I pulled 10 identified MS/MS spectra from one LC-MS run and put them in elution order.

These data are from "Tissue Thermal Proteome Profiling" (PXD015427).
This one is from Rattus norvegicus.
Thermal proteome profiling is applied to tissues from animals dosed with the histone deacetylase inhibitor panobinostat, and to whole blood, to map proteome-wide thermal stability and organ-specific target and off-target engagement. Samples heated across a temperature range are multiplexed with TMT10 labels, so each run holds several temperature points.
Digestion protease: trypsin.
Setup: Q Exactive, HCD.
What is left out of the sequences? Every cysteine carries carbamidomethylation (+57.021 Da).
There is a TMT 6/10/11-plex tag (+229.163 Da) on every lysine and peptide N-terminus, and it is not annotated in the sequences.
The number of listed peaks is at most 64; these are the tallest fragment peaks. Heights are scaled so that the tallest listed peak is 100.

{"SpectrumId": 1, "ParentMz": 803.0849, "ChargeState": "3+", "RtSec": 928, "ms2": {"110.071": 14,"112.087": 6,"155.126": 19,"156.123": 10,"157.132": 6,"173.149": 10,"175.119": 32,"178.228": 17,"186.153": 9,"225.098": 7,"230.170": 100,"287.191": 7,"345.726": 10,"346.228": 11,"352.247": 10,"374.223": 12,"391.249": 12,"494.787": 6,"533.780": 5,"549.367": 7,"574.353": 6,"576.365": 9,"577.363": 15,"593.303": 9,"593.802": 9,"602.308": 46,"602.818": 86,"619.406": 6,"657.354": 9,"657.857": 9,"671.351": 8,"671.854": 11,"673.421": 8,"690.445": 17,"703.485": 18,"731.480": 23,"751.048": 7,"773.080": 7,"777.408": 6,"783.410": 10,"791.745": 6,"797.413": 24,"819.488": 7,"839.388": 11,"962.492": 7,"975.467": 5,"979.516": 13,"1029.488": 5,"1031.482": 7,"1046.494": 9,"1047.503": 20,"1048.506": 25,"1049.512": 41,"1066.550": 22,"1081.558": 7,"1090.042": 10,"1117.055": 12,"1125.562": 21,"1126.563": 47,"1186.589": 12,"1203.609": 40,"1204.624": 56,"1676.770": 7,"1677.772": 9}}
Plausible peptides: {"GSKPCTDHSCEASKR": "high"}
Modified residues: only the fixed ones
Formula: C90[13C]12H170N27[15N]3O32S2
Calculated monoisotopic mass: 2406.2352 Da
Protein match: Zona pellucida binding protein (Zpbp, Q6AXU2)
Residues: 302-316
Observed mass: 2406.233 Da
Labelled peaks:
y1: 175.119
y3: 619.406
y4: 690.445
y4²⁺: 345.726
y5: 819.488
y6: 979.516
y7: 1066.550
y7²⁺: 533.780
y8: 1203.609
y8²⁺: 602.308
y12: 1676.770
b1: 287.191
b2: 374.223
b3: 731.480
b5²⁺: 494.787
b7²⁺: 602.818
b8²⁺: 671.351
y4-NH3: 673.421
y6-NH3: 962.492
y8-NH3: 1186.589
y8-H2O²⁺: 593.303
a2: 346.228
a3: 703.485
precursor-NH3³⁺: 797.413
internal HS: 225.098
imm. H: 110.071
imm. R-NH3: 112.087
cleaved tag: 230.170
y8-H2O²⁺ 13C: 593.802
b8²⁺ 13C: 671.854
y12 13C: 1677.772

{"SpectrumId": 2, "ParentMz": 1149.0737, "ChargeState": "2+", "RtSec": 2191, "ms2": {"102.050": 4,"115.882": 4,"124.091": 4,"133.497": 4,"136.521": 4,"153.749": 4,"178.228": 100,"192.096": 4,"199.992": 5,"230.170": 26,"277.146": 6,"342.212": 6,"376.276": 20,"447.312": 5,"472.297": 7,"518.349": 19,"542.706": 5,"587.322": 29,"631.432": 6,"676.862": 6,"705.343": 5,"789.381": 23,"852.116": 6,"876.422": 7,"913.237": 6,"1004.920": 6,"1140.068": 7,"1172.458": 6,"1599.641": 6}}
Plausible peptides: {"LEDSDSATSEADTDIAAK": "fairly high"}
Modified residues: only the fixed ones
Formula: C89[13C]8H159N21[15N]2O40
Calculated monoisotopic mass: 2296.1324 Da
Protein match: Centrosomal protein of 41 kDa (Cep41, Q4KM37)
Residues: 57-74
Observed mass: 2296.133 Da
Labelled peaks:
y1: 376.276
y2: 447.312
y3: 518.349
y4: 631.432
b2: 472.297
b3: 587.322
b5: 789.381
precursor-H2O²⁺: 1140.068
cleaved tag: 230.170

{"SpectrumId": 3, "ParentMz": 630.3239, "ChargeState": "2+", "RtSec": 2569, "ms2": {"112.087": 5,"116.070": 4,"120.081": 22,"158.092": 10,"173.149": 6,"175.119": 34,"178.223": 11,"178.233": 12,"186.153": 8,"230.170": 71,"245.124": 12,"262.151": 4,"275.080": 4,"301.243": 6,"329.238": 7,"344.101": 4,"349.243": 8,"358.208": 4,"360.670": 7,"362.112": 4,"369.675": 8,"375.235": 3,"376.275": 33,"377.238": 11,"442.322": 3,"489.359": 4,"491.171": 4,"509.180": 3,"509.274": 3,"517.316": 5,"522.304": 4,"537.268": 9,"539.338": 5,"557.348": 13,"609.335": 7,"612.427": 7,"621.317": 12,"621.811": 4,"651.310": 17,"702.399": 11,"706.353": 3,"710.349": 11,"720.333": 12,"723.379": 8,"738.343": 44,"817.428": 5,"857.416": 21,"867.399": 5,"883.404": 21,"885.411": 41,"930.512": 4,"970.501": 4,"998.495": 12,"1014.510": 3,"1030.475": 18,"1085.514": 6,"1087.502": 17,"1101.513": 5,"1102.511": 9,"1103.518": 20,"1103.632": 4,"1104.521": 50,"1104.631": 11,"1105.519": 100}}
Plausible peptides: {"FCNSFLSR": "high"}
Modified residues: only the fixed ones
Formula: C53[13C]4H87N14[15N]O15S
Calculated monoisotopic mass: 1258.6331 Da
Observed mass: 1258.633 Da
Labelled peaks:
y1: 175.119
y2: 262.151
y3: 375.235
y4: 522.304
y5: 609.335
y6: 723.379
y7: 883.404
b1: 377.238
b2: 537.268
b3: 651.310
b4: 738.343
b5: 885.411
b6: 998.495
y1-NH3: 158.092
y2-NH3: 245.124
y3-NH3: 358.208
y6-NH3: 706.353
b4-H2O: 720.333
b5-H2O: 867.399
a1: 349.243
a2: 509.274
a4: 710.349
a5: 857.416
a6: 970.501
precursor-H2O²⁺: 621.317
precursor-NH3²⁺: 621.811
internal CNS-H2O: 344.101
internal CNS: 362.112
internal CNSF: 509.180
imm. R-NH3: 112.087
imm. F: 120.081
cleaved tag: 230.170

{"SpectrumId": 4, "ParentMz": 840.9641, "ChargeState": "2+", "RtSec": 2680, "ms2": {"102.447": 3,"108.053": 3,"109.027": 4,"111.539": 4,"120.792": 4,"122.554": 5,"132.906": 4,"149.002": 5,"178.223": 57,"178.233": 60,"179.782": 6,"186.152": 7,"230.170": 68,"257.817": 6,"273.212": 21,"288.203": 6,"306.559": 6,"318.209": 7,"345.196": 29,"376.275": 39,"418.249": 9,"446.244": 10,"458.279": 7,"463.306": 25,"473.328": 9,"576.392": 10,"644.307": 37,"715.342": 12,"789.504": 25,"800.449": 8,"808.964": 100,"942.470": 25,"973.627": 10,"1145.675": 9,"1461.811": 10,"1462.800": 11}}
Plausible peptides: {"DTM(ox)DAINVLSK": "high"}
Modified residues: oxidation on M3
Formula: C66[13C]8H127N15[15N]2O24S
Calculated monoisotopic mass: 1679.9170 Da
Protein match: Pseudouridylate synthase 7 homolog (Pus7, A0A8I5ZQ13)
Residues: 273-283
Observed mass: 1679.914 Da
Labelled peaks:
y1: 376.275
y2: 463.306
y3: 576.392
y5: 789.504
y7: 973.627
b1: 345.196
b2: 446.244
b4-CH4SO: 644.307
b5-CH4SO: 715.342
b7-CH4SO: 942.470
a2: 418.249
precursor-CH4SO²⁺: 808.964
cleaved tag: 230.170

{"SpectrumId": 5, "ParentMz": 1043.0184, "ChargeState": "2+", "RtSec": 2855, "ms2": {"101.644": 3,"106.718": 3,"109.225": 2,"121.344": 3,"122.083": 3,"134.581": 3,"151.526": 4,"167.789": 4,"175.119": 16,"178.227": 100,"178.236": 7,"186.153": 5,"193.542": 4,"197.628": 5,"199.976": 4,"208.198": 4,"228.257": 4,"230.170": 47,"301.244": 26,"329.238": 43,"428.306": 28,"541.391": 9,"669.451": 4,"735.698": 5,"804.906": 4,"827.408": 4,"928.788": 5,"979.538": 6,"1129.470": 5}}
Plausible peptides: {"VVLQTGESASECFCLR": "fairly high"}
Modified residues: only the fixed ones
Formula: C85[13C]4H146N23[15N]O29S2
Calculated monoisotopic mass: 2084.0234 Da
Protein match: Trafficking protein particle complex subunit 11 (Trappc11, D3ZHI8)
Residues: 951-966
Observed mass: 2084.022 Da
Labelled peaks:
y1: 175.119
y9: 1129.470
b1: 329.238
b2: 428.306
b3: 541.391
b4: 669.451
a1: 301.244
cleaved tag: 230.170

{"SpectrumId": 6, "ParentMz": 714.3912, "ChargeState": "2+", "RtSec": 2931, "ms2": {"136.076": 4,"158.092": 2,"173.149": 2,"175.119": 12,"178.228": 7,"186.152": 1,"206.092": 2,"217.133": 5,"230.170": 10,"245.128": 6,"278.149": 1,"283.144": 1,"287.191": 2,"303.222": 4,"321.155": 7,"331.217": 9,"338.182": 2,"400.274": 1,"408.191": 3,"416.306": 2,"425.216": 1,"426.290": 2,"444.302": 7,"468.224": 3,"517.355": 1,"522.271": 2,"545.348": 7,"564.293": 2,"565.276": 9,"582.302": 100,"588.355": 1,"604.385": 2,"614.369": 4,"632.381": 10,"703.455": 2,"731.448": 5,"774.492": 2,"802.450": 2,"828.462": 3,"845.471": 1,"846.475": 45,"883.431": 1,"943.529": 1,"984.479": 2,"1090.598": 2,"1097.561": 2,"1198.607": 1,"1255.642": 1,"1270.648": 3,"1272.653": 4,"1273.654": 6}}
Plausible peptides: {"TLTSVDPFYR": "high"}
Modified residues: only the fixed ones
Formula: C63[13C]4H103N14[15N]O19
Calculated monoisotopic mass: 1426.7659 Da
Protein match: Stabilizer of axonemal microtubules 4 (Saxo4, Q66HR9)
Residues: 404-413
Observed mass: 1426.768 Da
Labelled peaks:
y1: 175.119
y2: 338.182
y4: 582.302
y7: 883.431
y8: 984.479
y9: 1097.561
b1: 331.217
b2: 444.302
b3: 545.348
b4: 632.381
b5: 731.448
b6: 846.475
b7: 943.529
b8: 1090.598
y1-NH3: 158.092
y2-NH3: 321.155
y3-NH3: 468.224
y4-H2O: 564.293
y4-NH3: 565.276
b2-H2O: 426.290
b4-H2O: 614.369
b6-H2O: 828.462
a1: 303.222
a2: 416.306
a3: 517.355
a4: 604.385
a5: 703.455
internal PF-CO: 217.133
internal PF: 245.128
internal PFY: 408.191
imm. Y: 136.076
cleaved tag: 230.170

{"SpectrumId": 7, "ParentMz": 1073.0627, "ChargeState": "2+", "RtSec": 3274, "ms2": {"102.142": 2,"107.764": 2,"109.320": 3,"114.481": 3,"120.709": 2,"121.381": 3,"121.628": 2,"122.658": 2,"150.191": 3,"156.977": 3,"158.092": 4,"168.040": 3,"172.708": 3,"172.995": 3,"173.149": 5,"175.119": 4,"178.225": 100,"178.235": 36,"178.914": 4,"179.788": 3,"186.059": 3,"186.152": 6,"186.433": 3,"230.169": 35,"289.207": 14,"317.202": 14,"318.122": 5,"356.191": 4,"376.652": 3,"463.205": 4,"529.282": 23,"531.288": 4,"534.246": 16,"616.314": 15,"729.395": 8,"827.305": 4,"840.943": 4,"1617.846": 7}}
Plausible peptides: {"SPDSITNQIALLEAQCR": "fairly high"}
Modified residues: only the fixed ones
Formula: C87[13C]4H154N25[15N]O31S
Calculated monoisotopic mass: 2144.1099 Da
Protein match: Structural maintenance of chromosomes protein (Smc4, A0A8I5ZMN6)
Residues: 1066-1082
Observed mass: 2144.111 Da
Labelled peaks:
y1: 175.119
y3: 463.205
y4: 534.246
b1: 317.202
b3: 529.282
b4: 616.314
b5: 729.395
y1-NH3: 158.092
y2-NH3: 318.122
a1: 289.207
internal NQI: 356.191
cleaved tag: 230.169

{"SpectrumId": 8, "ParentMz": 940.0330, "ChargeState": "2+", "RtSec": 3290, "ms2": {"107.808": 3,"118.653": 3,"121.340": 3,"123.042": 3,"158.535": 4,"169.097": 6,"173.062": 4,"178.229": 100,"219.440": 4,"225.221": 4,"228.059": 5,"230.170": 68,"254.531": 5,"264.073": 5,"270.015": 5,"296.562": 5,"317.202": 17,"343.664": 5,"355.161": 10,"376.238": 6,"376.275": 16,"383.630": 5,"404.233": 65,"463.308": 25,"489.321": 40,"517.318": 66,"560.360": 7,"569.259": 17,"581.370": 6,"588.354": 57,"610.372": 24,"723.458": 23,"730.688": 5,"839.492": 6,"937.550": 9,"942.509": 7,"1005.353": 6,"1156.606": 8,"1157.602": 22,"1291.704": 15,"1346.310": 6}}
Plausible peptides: {"SSLAPAADVDIFSK": "high"}
Modified residues: only the fixed ones
Formula: C79[13C]8H141N17[15N]2O26
Calculated monoisotopic mass: 1878.0504 Da
Observed mass: 1878.051 Da
Labelled peaks:
y1: 376.275
y2: 463.308
y3: 610.372
y4: 723.458
y6: 937.550
y10: 1291.704
b1: 317.202
b2: 404.233
b3: 517.318
b4: 588.354
b8: 942.509
b10: 1156.606
a2: 376.238
a3: 489.321
a4: 560.360
internal AP: 169.097
internal PAAD: 355.161
internal PAADVD: 569.259
cleaved tag: 230.170

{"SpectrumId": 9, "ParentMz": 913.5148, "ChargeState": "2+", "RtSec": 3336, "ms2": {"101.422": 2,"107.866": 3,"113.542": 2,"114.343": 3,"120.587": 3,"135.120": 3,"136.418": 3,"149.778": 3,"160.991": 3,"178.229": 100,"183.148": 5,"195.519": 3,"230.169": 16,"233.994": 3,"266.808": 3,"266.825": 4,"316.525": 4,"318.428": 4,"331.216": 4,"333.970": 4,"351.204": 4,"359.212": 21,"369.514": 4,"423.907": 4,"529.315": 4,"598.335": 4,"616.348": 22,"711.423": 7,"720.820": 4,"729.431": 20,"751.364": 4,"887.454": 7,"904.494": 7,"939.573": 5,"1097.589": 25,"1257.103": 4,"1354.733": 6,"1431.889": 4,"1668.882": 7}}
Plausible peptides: {"ELGSLPLPLSASEQR": "fairly high"}
Modified residues: only the fixed ones
Formula: C77[13C]4H137N20[15N]O26
Calculated monoisotopic mass: 1825.0148 Da
Protein match: Syntaxin-12 (Stx12, G3V7P1)
Residues: 83-97
Observed mass: 1825.015 Da
Labelled peaks:
y8: 887.454
y10: 1097.589
y13: 1354.733
b1: 359.212
b3: 529.315
b4: 616.348
b5: 729.431
b7: 939.573
b4-H2O: 598.335
b5-H2O: 711.423
a1: 331.216
cleaved tag: 230.169

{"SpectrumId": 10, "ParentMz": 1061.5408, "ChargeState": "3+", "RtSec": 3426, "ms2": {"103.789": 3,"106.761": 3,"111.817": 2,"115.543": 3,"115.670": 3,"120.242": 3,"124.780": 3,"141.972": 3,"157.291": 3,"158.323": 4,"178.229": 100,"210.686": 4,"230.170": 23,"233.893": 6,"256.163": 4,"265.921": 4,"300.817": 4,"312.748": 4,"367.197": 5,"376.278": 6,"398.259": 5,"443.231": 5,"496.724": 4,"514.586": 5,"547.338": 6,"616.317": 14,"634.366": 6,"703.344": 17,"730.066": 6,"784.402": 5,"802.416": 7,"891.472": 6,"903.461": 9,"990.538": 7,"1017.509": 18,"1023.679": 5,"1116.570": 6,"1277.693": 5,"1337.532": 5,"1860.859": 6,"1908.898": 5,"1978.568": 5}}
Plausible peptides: {"DAAESVTNVTEEFPSVTSVVEQSGNK": "fairly high"}
Modified residues: only the fixed ones
Formula: C130[13C]8H222N32[15N]2O51
Calculated monoisotopic mass: 3181.6032 Da
Observed mass: 3181.601 Da
Labelled peaks:
y1: 376.278
y3: 547.338
y4: 634.366
y6: 891.472
y7: 990.538
y10: 1277.693
b4: 616.317
b5: 703.344
b6: 802.416
b7: 903.461
b8: 1017.509
b9: 1116.570
b6-H2O: 784.402
cleaved tag: 230.170